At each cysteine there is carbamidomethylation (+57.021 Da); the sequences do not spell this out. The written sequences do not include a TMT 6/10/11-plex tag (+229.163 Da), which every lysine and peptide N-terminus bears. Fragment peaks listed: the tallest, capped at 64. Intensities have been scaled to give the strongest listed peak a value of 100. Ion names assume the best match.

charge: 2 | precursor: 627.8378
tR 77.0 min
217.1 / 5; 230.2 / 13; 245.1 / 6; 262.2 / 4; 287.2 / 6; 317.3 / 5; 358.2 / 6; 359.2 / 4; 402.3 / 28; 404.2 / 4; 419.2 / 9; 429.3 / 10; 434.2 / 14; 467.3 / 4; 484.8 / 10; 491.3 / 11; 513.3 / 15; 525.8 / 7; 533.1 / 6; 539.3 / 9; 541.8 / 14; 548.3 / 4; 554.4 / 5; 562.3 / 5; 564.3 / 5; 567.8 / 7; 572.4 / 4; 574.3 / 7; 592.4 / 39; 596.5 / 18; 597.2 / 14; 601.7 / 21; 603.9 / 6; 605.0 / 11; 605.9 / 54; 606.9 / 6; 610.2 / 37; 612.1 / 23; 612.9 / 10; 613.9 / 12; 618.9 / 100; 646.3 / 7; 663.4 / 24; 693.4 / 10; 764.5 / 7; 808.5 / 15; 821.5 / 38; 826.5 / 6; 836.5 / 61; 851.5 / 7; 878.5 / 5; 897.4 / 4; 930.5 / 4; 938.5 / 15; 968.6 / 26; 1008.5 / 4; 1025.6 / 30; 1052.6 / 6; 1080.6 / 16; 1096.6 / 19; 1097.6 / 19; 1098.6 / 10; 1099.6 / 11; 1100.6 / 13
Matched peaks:
618.9	parent-H2O^2
836.5	b6
592.4	b4
402.3	y3-NH3
663.4	y5
1080.6	b8
808.5	a6
938.5	y8
491.3	b3
419.2	y3
851.5	y7
764.5	y6
574.3	b4-H2O
646.3	y5-NH3
1052.6	a8
317.3	b1
564.3	a4
404.2	b2
548.3	y4-H2O
First choice: SSSTPFPFR
Probability: 99%
Competing matches: none close
Chemical formula: C55[13C]4H88N13[15N]O16 | Mass error: +0.3 ppm | Share of listed intensity explained: 39% | Bond coverage: 6 of 8 | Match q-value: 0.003 | Measured neutral mass: 1253.661 Da | Residues whose order the peaks leave open: P5-F6, P7-F8

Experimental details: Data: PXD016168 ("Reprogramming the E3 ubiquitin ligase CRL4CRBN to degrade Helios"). The sample was obtained from Homo sapiens. Peptides were generated by digestion with trypsin. MS2 spectra: CID, acquired on Orbitrap Fusion Lumos. Fragments were measured at unit resolution, so match them within 0.5 m/z.